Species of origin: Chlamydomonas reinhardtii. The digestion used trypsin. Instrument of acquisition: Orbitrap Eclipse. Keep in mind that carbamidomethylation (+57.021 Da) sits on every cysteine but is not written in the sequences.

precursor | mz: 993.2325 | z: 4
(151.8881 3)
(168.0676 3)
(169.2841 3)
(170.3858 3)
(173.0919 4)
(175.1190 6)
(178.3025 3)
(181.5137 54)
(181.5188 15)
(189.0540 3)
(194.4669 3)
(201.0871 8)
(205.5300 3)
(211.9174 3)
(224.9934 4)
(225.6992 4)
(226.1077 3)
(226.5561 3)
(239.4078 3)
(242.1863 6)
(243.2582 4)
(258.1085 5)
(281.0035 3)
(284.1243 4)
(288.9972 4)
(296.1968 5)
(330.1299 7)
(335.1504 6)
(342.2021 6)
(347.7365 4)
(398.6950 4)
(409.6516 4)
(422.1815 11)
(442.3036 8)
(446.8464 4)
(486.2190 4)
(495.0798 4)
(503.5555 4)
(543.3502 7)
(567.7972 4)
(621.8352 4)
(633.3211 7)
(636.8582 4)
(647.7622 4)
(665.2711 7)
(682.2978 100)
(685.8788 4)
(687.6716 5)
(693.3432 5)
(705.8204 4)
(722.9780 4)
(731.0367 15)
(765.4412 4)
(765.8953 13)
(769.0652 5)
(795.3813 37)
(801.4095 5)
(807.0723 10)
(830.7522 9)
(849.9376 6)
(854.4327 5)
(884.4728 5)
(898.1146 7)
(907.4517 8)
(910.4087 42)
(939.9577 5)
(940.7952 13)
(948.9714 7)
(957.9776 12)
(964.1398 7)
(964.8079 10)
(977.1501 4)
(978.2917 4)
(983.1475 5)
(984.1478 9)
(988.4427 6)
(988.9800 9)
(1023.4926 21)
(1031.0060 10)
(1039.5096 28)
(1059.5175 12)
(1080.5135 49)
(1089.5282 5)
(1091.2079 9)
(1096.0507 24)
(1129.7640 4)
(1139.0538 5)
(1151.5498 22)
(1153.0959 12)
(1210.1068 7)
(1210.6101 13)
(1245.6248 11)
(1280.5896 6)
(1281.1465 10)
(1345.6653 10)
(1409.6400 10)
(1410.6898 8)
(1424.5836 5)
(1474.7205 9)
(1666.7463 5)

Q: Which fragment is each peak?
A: internal-AE-CO = 173.0919; y1 = 175.1190; internal-AE = 201.0871; internal-LK = 242.1863; internal-DAA = 258.1085; y4-H2O 2+ = 284.1243; b3-H2O = 296.1968; internal-AEE = 330.1299; y2 = 335.1504; internal-ILD = 342.2021; y3 = 422.1815; b4 = 442.3036; b5 = 543.3502; y5-NH3 = 665.2711; y5 = 682.2978; b13 2+ = 685.8788; b19 3+ = 693.3432; b20 3+ = 731.0367; b14 2+ = 765.8953; y6 = 795.3813; b22 3+ = 807.0723; b23 3+ = 830.7522; b16 2+ = 849.9376; b24 3+ = 854.4327; b17 2+ = 907.4517; y7 = 910.4087; b18-H2O 2+ = 948.9714; b18 2+ = 957.9776; b27 3+ = 964.1398; b28 3+ = 983.1475; precursor-NH3 4+ = 988.9800; y8 = 1023.4926; b19 2+ = 1039.5096; y9 = 1080.5135; b20 2+ = 1096.0507; y10 = 1151.5498; b22 2+ = 1210.1068; b22 2+ M+1 = 1210.6101; b23 2+ = 1245.6248; y11 = 1280.5896; b24 2+ = 1281.1465; b25 2+ = 1345.6653; y12 = 1409.6400; y15 = 1666.7463

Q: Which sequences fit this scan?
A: VTLKTPSGDKTIECPADTYILDAAEEAGLDLPYSCR
Probability correct: 0.99
Also possible: -

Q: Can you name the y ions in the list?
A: y1, y2, y3, y5, y6, y7, y8, y9, y10, y11, y12 and y15.

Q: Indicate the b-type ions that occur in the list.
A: b4, b5, b13, b14, b16, b17, b18, b19, b20, b22, b23, b24, b25, b27 and b28.